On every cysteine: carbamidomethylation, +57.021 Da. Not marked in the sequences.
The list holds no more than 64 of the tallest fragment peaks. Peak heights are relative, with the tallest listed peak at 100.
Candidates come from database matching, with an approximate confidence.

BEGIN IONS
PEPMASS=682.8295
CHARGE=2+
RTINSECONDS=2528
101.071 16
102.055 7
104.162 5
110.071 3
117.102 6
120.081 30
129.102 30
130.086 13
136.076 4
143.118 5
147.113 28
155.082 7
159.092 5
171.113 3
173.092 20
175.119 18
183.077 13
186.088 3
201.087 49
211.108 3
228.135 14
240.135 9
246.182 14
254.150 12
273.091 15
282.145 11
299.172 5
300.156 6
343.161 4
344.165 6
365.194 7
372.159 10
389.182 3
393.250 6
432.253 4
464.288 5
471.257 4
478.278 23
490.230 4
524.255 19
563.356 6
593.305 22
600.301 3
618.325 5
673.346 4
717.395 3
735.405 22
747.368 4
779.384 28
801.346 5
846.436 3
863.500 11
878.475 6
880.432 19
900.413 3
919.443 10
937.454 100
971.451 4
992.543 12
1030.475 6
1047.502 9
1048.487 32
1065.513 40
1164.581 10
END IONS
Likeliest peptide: EAVQGTWDLW[Trp->Kynurenin]R
Match probability: 0.90
Other candidates: none in contention
Modifications: oxidation to kynurenine on W10; Elemental formula: C61H89N17O19; Calculated monoisotopic mass: 1363.6521 Da; Share of listed intensity explained: 60%; Bonds covered: 9 of 10; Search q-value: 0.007; Source protein: Serum amyloid A-4 protein (Saa4, P31532); Protein positions: 27-37; Observed mass: 1363.644 Da
Fragment ions: 101.071 is imm(Q) | 102.055 is a1 | 143.118 is int AV-CO | 159.092 is imm(W) | 171.113 is int AV | 173.092 is a2 | 175.119 is y1 | 183.077 is b2-H2O | 186.088 is int QG | 201.087 is b2 | 228.135 is int VQ | 282.145 is b3-H2O | 299.172 is int AVQ | 300.156 is b3 | 365.194 is y2 | 478.278 is y3 | 524.255 is y8-H2O^2 | 593.305 is y4 | 779.384 is y5 | 880.432 is y6 | 919.443 is y7-H2O | 937.454 is y7 | 1047.502 is y8-H2O | 1048.487 is y8-NH3 | 1065.513 is y8 | 1164.581 is y9

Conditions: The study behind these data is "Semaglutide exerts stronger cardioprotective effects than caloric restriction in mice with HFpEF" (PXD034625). Species of origin: Mus musculus. Recorded for this sample: material: blood plasma. Digestion enzyme: trypsin. Frag. method: HCD.